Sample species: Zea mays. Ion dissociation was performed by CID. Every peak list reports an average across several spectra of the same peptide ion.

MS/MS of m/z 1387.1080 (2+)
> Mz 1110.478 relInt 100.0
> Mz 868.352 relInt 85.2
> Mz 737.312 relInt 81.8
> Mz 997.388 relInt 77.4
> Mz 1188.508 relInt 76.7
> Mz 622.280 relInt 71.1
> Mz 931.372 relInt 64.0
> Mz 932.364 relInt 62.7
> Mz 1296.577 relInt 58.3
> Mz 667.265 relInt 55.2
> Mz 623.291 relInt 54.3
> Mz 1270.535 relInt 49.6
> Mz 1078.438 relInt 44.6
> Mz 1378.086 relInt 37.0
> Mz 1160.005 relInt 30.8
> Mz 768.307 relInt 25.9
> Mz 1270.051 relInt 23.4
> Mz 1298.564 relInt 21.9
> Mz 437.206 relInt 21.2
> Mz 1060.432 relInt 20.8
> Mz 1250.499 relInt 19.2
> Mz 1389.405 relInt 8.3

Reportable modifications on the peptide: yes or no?
The answer is no.

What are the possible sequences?
FSYGPDTYFGNEVSVLEMDGQFDR
How sure: secure

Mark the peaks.
437.21 [y3]; 622.28 [y5]; 623.29 [y5 isotope]; 667.27 [b6]; 737.31 [y6]; 768.31 [b7]; 868.35 [y7]; 931.37 [b8]; 932.36 [b8 isotope]; 997.39 [y8]; 1060.43 [b9-H2O]; 1078.44 [b9]; 1110.48 [y9]; 1160.01 [y20++]; 1188.51 [y21++]; 1270.05 [y22++]; 1270.54 [y22++ isotope]; 1296.58 [y11]; 1378.09 [precursor-H2O++]

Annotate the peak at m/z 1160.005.
m/z 1160.005 is y20++: the last 20 residues (PDTYFGNEVSVLEMDGQFDR), charge 2+.

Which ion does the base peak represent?
m/z 1110.478 is labelled y9, which refers to the last 9 residues (LEMDGQFDR), charge 1+.